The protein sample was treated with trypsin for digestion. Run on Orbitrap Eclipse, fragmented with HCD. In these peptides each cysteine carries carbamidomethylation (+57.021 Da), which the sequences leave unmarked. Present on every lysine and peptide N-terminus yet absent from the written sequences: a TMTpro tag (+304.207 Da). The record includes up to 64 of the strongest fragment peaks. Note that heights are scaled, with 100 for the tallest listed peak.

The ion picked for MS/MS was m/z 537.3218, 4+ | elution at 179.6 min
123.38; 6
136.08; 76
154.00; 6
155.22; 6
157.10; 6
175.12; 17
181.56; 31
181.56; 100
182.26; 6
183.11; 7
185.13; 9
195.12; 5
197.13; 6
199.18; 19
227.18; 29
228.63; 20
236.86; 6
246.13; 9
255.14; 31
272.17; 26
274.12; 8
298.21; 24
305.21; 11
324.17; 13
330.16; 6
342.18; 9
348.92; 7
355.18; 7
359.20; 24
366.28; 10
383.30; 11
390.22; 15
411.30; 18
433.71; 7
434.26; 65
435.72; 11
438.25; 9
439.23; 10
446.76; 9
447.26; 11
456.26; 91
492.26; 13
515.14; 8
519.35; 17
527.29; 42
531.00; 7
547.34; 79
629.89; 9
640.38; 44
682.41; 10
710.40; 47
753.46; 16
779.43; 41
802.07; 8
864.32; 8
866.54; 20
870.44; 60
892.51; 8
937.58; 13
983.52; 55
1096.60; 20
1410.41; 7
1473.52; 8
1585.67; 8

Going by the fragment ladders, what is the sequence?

Neutral mass 2145.258 Da (precursor m/z 537.3218, 4+).

y series, reading in from the C-terminus, initial value water plus a proton (19.018):
y1 175.12: +156.10 = R
y2 272.17: +97.05 = P
y3 359.20: +87.03 = S
y4 456.26: +97.06 = P
y5 527.29: +71.03 = A
y6 640.38: +113.09 = L/I
y7 753.46: +113.08 = L/I
y8 866.54: +113.08 = L/I
y9 937.58: +71.04 = A
Taking the last y ion from MH+ leaves 1208.69 = unidentified residues

b series from the N-terminal end, starting value H+ (1.007):
b1 434.26: +433.25 = E with the terminal +304.21
b2 547.34: +113.08 = L/I
b3 710.40: +163.06 = Y
b4 870.44: +160.04 = C(+57.02)
b5 983.52: +113.08 = L/I
b6 1096.60: +113.08 = L/I

Joining the ladders at b 1096.60 and y 937.58: 113.09 = L/I

The peptide that matches is ELYCLLLALLLAPSPR, with a calculated mass of 2145.256 Da. These steps cannot tell L from I.

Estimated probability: 99%
Peak annotations:
mz,ion
456.26,y4
547.34,b2
136.08,imm(Y)
434.26,b1
870.44,b4
983.52,b5
710.40,b3
640.38,y6
527.29,y5
255.14,y2-NH3
227.18,internal LL
272.17,y2
298.21,internal LLA
359.20,y3
1096.60,b6
228.63,y4++
866.54,y8
199.18,internal LL-CO
411.30,internal LLLA
175.12,y1
519.35,a2
753.46,y7
937.58,y9
305.21,intact tag
682.41,a3
439.23,y4-NH3
185.13,internal LA
342.18,y3-NH3
438.25,y4-H2O
246.13,internal CL-CO
274.12,internal CL